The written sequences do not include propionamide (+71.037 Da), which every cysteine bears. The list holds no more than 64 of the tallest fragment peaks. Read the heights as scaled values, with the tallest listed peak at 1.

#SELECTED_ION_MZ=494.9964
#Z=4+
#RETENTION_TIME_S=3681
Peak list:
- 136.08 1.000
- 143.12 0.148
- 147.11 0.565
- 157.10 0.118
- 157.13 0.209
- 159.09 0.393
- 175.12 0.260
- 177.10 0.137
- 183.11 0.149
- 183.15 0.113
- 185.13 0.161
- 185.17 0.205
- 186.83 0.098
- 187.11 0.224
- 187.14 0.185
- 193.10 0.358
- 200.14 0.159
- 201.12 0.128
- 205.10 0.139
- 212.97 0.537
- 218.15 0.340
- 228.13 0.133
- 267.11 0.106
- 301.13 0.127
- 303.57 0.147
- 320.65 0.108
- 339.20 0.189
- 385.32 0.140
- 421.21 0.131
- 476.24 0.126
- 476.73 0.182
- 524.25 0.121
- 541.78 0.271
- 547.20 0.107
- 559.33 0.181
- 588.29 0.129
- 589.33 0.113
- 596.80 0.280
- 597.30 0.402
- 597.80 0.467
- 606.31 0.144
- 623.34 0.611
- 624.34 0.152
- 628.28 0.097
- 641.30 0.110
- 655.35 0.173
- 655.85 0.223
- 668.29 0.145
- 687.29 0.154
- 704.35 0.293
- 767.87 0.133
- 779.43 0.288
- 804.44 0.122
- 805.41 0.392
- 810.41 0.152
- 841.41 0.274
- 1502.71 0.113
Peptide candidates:
1. FGYGGWVQLQHN(+0.98)GKGEAK [very strong, 99%]
Calculated mass: 1975.9541 Da; Mass error: +1.2 ppm; Explained intensity: 52%; Cleavages seen: 9 of 17; Source protein: 2-amino-3-carboxymuconate-6-semialdehyde decarboxylase (ACMSD, Q0II68); Residues: 21-38; Species: Bos taurus; Precursor neutral mass: 1975.956 Da
Peak labels: 136.08: immonium Y, 147.11: y1, 597.80: y11-NH3 2+ isotope, 597.30: y11-NH3 2+, 159.09: immonium W, 805.41: y15 2+, 218.15: y2, 704.35: y7, 596.80: y11-H2O 2+, 841.41: y8, 541.78: y10 2+, 655.85: y12 2+ isotope, 476.73: y9-NH3 2+, 655.35: y12 2+, 200.14: y2-H2O, 668.29: b6, 205.10: b2, 177.10: a2, 228.13: internal-VQ, 421.21: y8 2+, 201.12: y2-NH3, 301.13: internal-GGW, 476.24: y9-H2O 2+, 589.33: y6

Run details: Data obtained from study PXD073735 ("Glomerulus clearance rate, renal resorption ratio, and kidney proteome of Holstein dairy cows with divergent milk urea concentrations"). Organism of origin: Bos taurus. Recorded for this sample: strain: German Holstein; material: kidney cortex and medulla; medium: total mixed ration, 15% crude protein. The peptides come from proteins digested with trypsin. Which instrument? Q Exactive HF.